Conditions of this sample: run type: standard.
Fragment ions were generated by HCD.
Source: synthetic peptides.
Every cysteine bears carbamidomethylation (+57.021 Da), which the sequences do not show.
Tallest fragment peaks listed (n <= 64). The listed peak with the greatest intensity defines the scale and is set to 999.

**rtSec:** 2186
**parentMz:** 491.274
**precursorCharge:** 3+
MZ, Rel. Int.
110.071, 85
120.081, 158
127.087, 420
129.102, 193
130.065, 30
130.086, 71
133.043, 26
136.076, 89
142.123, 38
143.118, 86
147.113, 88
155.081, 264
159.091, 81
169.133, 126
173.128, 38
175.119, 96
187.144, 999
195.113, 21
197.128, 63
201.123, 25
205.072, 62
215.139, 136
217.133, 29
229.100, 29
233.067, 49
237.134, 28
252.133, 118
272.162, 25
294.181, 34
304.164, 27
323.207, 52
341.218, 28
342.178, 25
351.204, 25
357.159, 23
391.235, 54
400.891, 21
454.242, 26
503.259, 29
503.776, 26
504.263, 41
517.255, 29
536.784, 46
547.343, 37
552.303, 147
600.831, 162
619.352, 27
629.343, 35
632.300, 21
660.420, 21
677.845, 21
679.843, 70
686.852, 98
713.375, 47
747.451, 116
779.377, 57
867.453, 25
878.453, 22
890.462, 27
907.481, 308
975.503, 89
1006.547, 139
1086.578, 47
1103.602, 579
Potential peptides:
* TLGPPVCSIRPFK: 99%
Chemical formula: C67H110N18O17S
Theoretical neutral mass: 1470.8017 Da
Explained intensity: 75%
Cleavages seen: 10 of 12
Precursor neutral mass: 1470.800 Da
Order taken from the database: T1-L2, I9-R10
Ion assignments: 120.08 -> imm(F), 127.09 -> internal GP-CO, 129.10 -> y1-H2O, 130.09 -> y1-NH3, 133.04 -> imm(C(cam)), 147.11 -> y1, 155.08 -> internal GP, 173.13 -> internal SI-CO, 187.14 -> a2, 195.11 -> internal PP, 197.13 -> b2-H2O, 201.12 -> internal SI, 215.14 -> b2, 252.13 -> internal GPP, 272.16 -> b3, 294.18 -> y2, 351.20 -> b4-H2O, 357.16 -> internal PVC, 391.24 -> y3, 400.89 -> y10 3+, 454.24 -> y7 2+, 503.78 -> y8 2+, 517.26 -> internal CSIR, 552.30 -> y9 2+, 600.83 -> y10 2+, 629.34 -> y11 2+, 660.42 -> y5, 713.38 -> internal PVCSIR, 747.45 -> y6, 890.46 -> y7-NH3, 907.48 -> y7, 1006.55 -> y8, 1086.58 -> y9-NH3, 1103.60 -> y9